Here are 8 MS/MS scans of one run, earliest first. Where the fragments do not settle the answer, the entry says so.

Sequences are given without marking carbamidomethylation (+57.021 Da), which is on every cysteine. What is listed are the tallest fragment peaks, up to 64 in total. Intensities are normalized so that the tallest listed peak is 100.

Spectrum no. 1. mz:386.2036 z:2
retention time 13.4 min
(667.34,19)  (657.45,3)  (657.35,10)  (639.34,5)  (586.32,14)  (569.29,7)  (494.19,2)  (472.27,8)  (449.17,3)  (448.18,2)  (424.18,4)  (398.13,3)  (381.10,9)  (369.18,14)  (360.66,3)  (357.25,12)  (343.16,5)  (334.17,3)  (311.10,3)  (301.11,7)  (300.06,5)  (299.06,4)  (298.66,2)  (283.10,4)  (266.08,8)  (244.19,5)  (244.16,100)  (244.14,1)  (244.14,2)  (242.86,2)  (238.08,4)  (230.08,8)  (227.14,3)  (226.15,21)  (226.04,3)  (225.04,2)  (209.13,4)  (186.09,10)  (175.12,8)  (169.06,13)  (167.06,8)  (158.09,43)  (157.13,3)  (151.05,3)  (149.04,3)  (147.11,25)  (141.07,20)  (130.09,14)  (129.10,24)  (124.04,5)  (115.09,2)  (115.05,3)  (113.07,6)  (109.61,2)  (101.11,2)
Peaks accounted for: y1 +K = 147.11, y2 +P = 244.16, y3 +L = 357.25, y4 +D = 472.27, y5 +N = 586.32, y6 +A = 657.35, b2 +NA = 186.09, y1-H2O = 129.10, y1-NH3 = 130.09, y2-H2O = 226.15, y2-NH3 = 227.14, y5-NH3 = 569.29, y6-H2O = 639.34, b2-NH3 = 169.06, b3-NH3 = 283.10, b4-NH3 = 398.13, a2 = 158.09, int ND = 230.08, int AND = 301.11, int NDL = 343.16, K immonium = 101.11
Sequence: NANDLPK - 0.95
Molecular formula: C32H54N10O12
Matched intensity: 66%

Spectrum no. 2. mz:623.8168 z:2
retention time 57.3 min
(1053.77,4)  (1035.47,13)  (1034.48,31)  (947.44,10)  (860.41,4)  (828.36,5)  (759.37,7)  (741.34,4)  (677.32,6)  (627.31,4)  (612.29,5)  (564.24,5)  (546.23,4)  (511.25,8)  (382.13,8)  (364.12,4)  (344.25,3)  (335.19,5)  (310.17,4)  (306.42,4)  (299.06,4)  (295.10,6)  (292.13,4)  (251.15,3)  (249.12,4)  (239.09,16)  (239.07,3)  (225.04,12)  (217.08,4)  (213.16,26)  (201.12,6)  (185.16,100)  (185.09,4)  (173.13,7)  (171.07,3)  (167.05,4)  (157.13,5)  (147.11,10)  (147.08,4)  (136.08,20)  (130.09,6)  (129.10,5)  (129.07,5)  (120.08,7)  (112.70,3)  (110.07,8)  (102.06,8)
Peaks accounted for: none
Sequence: no peptide assigned

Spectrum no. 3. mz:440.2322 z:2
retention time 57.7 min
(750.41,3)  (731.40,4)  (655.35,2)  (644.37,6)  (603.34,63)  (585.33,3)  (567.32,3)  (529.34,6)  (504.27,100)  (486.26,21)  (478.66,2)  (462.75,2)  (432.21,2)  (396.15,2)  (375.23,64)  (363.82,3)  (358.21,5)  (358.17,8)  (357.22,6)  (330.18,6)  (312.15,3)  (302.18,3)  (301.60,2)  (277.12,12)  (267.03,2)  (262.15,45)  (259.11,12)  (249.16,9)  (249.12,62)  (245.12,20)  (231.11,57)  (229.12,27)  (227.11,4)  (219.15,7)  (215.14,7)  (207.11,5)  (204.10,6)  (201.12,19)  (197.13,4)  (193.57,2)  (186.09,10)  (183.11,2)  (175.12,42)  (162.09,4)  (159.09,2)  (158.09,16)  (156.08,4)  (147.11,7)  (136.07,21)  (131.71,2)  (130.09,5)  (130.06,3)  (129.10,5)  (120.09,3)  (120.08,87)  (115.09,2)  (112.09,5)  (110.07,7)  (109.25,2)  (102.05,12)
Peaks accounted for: y1 +R = 175.12, y2 +S = 262.15, y3 +L = 375.23, y4 +E = 504.27, y5 +V = 603.34, y5++ = 302.18, y6 +F = 750.41, b2 +EF = 277.12, y1-NH3 = 158.09, y2-NH3 = 245.12, y3-H2O = 357.22, y3-NH3 = 358.21, y4-H2O = 486.26, y5-H2O = 585.33, b2-H2O = 259.11, b3-H2O = 358.17, a1 = 102.05, a2 = 249.12, int LS-H2O = 183.11, int LS = 201.12, int VE = 229.12, R-NH3 immonium = 112.09, F immonium = 120.08
Sequence: EFVELSR - 0.95
Molecular formula: C39H62N10O13
Matched intensity: 74%

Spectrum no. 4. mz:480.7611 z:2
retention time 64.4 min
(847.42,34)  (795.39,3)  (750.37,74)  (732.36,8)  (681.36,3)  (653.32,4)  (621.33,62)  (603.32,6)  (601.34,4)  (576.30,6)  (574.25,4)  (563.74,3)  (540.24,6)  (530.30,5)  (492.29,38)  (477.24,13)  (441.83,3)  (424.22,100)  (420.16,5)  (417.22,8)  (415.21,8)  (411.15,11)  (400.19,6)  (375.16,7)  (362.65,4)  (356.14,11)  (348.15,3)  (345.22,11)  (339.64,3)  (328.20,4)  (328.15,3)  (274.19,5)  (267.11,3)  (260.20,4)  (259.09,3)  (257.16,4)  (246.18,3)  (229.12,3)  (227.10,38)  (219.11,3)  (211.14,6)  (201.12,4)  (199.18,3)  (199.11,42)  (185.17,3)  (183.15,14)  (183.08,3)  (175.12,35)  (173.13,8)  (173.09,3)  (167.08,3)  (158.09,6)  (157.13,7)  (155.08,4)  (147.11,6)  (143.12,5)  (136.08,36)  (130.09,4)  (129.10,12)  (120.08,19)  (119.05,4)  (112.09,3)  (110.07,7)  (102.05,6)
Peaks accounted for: y1 +R = 175.12, y2 +V = 274.19, y3 +A = 345.22, y4 +F = 492.29, y5 +E = 621.33, y6 +E = 750.37, y7 +P = 847.42, y7++ = 424.22, b2 +IP = 211.14, y1-NH3 = 158.09, y2-NH3 = 257.16, y3-NH3 = 328.20, y5-H2O = 603.32, y6-H2O = 732.36, y7-H2O++ = 415.21, a2 = 183.15, int PE-CO = 199.11, int FA = 219.11, int PE = 227.10, int EE = 259.09, int EFA = 348.15, int PEE = 356.14, int PEEFA = 574.25, E immonium = 102.05, R-NH3 immonium = 112.09, F immonium = 120.08
Sequence: IPEEFAVR - 0.99
Molecular formula: C44H69N11O13
Matched intensity: 71%

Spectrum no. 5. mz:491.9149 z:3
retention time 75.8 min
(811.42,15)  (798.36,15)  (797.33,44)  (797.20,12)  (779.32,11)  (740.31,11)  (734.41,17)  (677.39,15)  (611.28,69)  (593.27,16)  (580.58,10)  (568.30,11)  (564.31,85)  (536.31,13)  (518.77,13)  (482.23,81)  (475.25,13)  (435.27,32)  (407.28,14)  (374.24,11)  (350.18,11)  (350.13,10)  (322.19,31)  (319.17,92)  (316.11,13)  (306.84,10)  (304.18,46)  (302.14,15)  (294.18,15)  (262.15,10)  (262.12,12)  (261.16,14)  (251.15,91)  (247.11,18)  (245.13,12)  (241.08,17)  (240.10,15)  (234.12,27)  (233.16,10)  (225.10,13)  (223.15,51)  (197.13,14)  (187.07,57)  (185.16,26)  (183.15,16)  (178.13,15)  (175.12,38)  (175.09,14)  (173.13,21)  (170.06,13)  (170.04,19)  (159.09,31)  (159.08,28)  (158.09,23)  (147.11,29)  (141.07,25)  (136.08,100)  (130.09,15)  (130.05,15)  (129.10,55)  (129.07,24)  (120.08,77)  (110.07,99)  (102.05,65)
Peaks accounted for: none
Sequence: no confident match

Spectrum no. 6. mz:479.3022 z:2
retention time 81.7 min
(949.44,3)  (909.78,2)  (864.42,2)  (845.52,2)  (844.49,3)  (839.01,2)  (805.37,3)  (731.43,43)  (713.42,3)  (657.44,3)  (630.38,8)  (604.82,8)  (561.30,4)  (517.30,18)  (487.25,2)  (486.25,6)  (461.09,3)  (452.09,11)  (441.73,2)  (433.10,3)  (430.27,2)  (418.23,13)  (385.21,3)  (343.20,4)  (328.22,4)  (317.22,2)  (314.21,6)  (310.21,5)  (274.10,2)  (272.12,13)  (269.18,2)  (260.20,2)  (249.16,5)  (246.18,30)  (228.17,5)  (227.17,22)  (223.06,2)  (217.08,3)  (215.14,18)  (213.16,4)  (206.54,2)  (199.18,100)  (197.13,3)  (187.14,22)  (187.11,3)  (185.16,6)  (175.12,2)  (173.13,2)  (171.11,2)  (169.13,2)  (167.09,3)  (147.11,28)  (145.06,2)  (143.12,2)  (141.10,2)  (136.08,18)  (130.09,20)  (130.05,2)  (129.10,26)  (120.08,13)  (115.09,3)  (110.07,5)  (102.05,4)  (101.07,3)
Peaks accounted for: y1 +K = 147.11, y2 +V = 246.18, y4 +GD = 418.23, y5 +V = 517.30, y6 +L = 630.38, y7 +T = 731.43, b2 +LI = 227.17, b3 +T = 328.22, y1-H2O = 129.10, y1-NH3 = 130.09, y2-H2O = 228.17, y3-H2O = 343.20, y7-H2O = 713.42, b3-H2O = 310.21, a2 = 199.18, int LV-CO = 185.16, int IT-CO = 187.14, int IT-H2O = 197.13, int LV = 213.16, int IT = 215.14, int VGD = 272.12, int TLV = 314.21, int LVGD = 385.21
Sequence: LITLVGDVK - 0.95
Molecular formula: C44H80N10O13
Matched intensity: 73%

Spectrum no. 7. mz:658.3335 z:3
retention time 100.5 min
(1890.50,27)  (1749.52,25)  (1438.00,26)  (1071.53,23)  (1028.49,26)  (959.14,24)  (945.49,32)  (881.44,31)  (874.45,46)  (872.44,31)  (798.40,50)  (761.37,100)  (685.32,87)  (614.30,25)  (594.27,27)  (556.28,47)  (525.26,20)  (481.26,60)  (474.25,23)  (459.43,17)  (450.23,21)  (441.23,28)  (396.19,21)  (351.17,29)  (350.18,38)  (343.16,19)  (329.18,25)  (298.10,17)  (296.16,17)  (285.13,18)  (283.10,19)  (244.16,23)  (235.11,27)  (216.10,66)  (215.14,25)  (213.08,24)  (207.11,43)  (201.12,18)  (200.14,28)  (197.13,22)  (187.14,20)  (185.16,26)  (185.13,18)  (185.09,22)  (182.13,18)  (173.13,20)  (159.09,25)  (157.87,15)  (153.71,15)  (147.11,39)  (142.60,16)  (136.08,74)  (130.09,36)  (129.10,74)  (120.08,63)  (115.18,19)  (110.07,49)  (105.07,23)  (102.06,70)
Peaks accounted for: none
Sequence: not identified

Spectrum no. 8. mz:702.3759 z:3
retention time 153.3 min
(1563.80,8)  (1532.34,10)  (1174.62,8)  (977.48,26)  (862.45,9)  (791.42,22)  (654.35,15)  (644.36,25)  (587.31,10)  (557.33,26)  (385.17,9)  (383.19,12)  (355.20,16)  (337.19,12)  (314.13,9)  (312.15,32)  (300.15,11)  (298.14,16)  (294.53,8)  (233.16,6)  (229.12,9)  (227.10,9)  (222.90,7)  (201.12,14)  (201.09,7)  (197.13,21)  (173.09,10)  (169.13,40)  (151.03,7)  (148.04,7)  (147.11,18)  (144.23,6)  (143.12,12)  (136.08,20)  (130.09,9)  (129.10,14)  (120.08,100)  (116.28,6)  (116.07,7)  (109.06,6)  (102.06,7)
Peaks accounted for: y1 +K = 147.11, y5 = 557.33, y6 +S = 644.36, y7 +F = 791.42, y8 +A = 862.45, y9 +D = 977.48, y11++ +PV = 587.31, b2 +LS = 201.12, y1-H2O = 129.10, y1-NH3 = 130.09, int PV-CO = 169.13, int TA = 173.09, int PV = 197.13, int EA = 201.09, int PE = 227.10, int VE = 229.12, int PEA = 298.14, int AVE = 300.15, int PVD = 312.15, int SPE = 314.13, int PVDA = 383.19, int SPEA = 385.17, E immonium = 102.06, F immonium = 120.08
Sequence: LSITAVEAFPVDAFSPEAIK - 0.90
Molecular formula: C98H153N21O30
Matched intensity: 74%

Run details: The sample material stems from Saccharomycopsis capsularis. The study asks whether the tRNA-Leu(CAG) gene retained in Saccharomycopsis yeasts is used in translation, which would give Leu at CUG codons instead of the usual Ser. This dataset holds proteomes of sporulating Saccharomycopsis capsularis strain CBS7262 cells, analysed as fractionated peptides or whole cell lysate, to check the amino acid decoded at CUG sites. Cells scraped from YM agar after 24 days at 25°C; PreOmics iST lysis and LysC/trypsin digestion, with or without iST pseudo-fractionation; nanoLC C18 with 60 or 180 min gradient; Q Exactive DDA top-12 HCD. The enzyme used for digestion was trypsin. For these measurements the instrument was Q Exactive and fragmentation was done by HCD.